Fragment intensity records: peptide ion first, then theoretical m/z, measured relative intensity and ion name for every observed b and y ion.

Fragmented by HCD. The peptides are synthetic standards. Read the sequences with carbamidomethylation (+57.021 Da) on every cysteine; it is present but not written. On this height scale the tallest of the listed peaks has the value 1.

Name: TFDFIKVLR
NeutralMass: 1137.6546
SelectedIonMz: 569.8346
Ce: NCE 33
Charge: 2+
mz_array: [175.119,249.123,364.150,387.271,388.263,445.777,515.366,519.311,628.450,775.519,851.466,890.546]
intensity_array: [0.340,0.210,0.490,0.190,0.240,0.170,0.470,0.330,0.360,0.390,0.100,1.000]
ann: ["y1+","b2+","b3+","y3+","y6++","y7++","y4+","y8++","y5+","y6+","b7+","y7+"]

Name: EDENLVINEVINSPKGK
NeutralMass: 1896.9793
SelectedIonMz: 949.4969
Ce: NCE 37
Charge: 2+
mz_array: [147.113,204.134,245.077,332.229,374.119,429.282,488.162,516.314,601.246,630.357,700.315,743.441,842.509,971.552,1085.595,1198.679,1297.747]
intensity_array: [0.060,0.230,0.370,0.130,0.170,1.000,0.190,0.420,0.370,0.440,0.110,0.280,0.170,0.130,0.450,0.540,0.260]
ann: ["y1+","y2+","b2+","y3+","b3+","y4+","b4+","y5+","b5+","y6+","b6+","y7+","y8+","y9+","y10+","y11+","y12+"]

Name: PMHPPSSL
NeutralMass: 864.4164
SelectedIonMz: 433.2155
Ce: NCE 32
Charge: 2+
mz_array: [110.071,132.102,219.134,232.110,306.166,324.152,366.159,367.668,403.219,463.212,500.271,560.265,647.297,734.329,768.371]
intensity_array: [1.000,0.760,0.480,0.050,0.030,0.210,0.960,0.030,0.220,0.240,0.990,0.040,0.170,0.320,0.060]
ann: ["Imm-H","y1+","y2+","b4++","y3+","b6++","b3+","b7++","y4+","b4+","y5+","b5+","b6+","b7+","y7+"]

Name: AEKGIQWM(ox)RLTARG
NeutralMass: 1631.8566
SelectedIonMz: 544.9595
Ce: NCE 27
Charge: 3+
mz_array: [201.087,567.795,624.338,652.848,716.896]
intensity_array: [0.188,0.188,0.125,1.000,0.438]
ann: ["b2+","y9++","y10++","y11++","y12++"]

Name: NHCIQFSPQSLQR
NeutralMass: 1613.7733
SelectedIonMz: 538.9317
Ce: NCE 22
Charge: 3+
mz_array: [175.119,252.109,303.178,327.145,364.706,400.679,408.222,412.140,416.262,444.195,481.756,503.294,525.224,600.267,602.328,631.352,653.282,682.343,728.405,750.872,800.351,815.437,887.383,962.505]
intensity_array: [0.010,0.020,0.010,0.150,0.840,0.150,0.140,0.020,0.030,0.380,0.030,0.170,0.120,0.010,0.030,0.100,0.290,0.010,1.000,0.040,0.190,0.120,0.210,0.120]
ann: ["y1+","b2+","y2+","b5++","y6++","b6++","y7++","b3+","y3+","b7++","y8++","y4+","b4+","b10++","y10++","y5+","b5+","y11++","y6+","y12++","b6+","y7+","b7+","y8+"]

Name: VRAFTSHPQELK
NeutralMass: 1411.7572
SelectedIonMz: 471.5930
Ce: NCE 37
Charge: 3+
mz_array: [147.113,256.177,260.197,307.679,327.214,376.208,389.239,400.214,448.741,474.282,512.770,517.298,575.330,577.291,614.351,662.362,799.421]
intensity_array: [0.520,0.050,0.230,0.180,0.030,0.030,0.150,0.300,0.040,0.090,0.420,0.100,0.150,0.170,0.520,0.790,1.000]
ann: ["y1+","b2+","y2+","y5++","b3+","y6++","y3+","b7++","b8++","b4+","b9++","y4+","b5+","b10++","y5+","b6+","b7+"]

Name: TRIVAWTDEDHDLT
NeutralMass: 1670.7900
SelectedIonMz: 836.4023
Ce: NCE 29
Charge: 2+
mz_array: [258.156,470.309,485.235,541.346,600.262,662.818,720.331,727.425,729.305,776.873,785.878,844.332,943.500,945.380,1072.542,1131.459,1187.569,1202.496]
intensity_array: [0.020,0.040,0.040,0.050,0.010,0.110,1.000,0.060,0.020,0.260,0.020,0.010,0.080,0.020,0.040,0.010,0.170,0.020]
ann: ["b2+","b4+","y4+","b5+","y5+","b11++","b12++","b6+","y6+","b13++","y13++","y7+","b8+","y8+","b9+","y9+","b10+","y10+"]

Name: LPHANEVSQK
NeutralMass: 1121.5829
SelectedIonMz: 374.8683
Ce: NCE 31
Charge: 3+
mz_array: [147.113,211.144,267.145,275.171,331.666,348.203,362.203,419.240,456.730,461.272,505.257,533.283,590.314,662.326,704.357,775.394,912.453]
intensity_array: [0.940,0.050,0.040,0.120,0.070,0.140,1.000,0.060,0.740,0.250,0.470,0.120,0.060,0.280,0.160,0.420,0.080]
ann: ["y1+","b2+","b5++","y2+","b6++","b3+","y3+","b4+","y8++","y4+","y9++","b5+","y5+","b6+","y6+","y7+","y8+"]

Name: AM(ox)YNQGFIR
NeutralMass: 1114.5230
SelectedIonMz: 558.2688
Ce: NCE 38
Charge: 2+
mz_array: [175.119,219.080,288.203,435.271,492.293,620.352,734.394,897.458]
intensity_array: [0.220,0.230,0.080,0.050,0.280,0.250,0.520,1.000]
ann: ["y1+","b2+","y2+","y3+","y4+","y5+","y6+","y7+"]

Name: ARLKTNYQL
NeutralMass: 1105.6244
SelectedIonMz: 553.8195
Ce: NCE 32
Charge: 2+
mz_array: [132.102,228.146,260.160,341.230,342.711,423.224,424.243,469.325,488.272,570.372,684.415,847.478,879.493,975.537]
intensity_array: [0.147,0.235,0.323,0.265,0.103,0.074,0.544,0.397,0.853,0.162,1.000,0.956,0.059,0.177]
ann: ["y1+","b2+","y2+","b3+","b6++","y3+","b7++","b4+","b8++","b5+","b6+","b7+","y7+","b8+"]

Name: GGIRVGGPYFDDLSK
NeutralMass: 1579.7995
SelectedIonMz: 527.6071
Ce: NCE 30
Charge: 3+
mz_array: [115.050,147.113,228.134,234.145,299.177,347.229,347.703,362.679,384.235,429.235,462.256,483.304,492.737,540.325,577.283,597.347,677.344,694.399,724.351,733.886,857.463,887.415]
intensity_array: [0.020,0.200,0.020,0.150,0.080,0.140,0.350,0.140,0.050,0.050,0.170,0.050,0.130,0.090,0.680,1.000,0.060,0.020,0.760,0.040,0.340,0.190]
ann: ["b2+","y1+","b3+","y2+","b7++","y3+","b8++","y6++","b4+","b9++","y4+","b5+","y8++","b6+","y5+","b7+","y12++","b8+","y6+","y13++","b9+","y7+"]